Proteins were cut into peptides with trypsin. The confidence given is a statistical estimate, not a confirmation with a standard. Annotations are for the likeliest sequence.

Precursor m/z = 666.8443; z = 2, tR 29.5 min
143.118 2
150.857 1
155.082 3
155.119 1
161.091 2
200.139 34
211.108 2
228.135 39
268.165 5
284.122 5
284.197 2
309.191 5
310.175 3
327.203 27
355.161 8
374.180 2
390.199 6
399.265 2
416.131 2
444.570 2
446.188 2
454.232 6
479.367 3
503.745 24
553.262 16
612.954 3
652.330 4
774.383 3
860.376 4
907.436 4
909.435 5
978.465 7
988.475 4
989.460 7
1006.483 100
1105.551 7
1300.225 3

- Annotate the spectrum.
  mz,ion
155.08,internal PG
200.14,a2
211.11,b2-NH3
228.14,b2
284.12,internal PGE
309.19,b3-H2O
310.18,b3-NH3
327.20,b3
355.16,internal PGEA
390.20,y3
454.23,internal PGEAV
503.75,y9 2+
553.26,y4
652.33,y5
909.44,y8
988.48,y9-H2O
989.46,y9-NH3
1006.48,y9
1105.55,y10

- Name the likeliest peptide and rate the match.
  NLVPGEAVYNEK
Certainty: 99%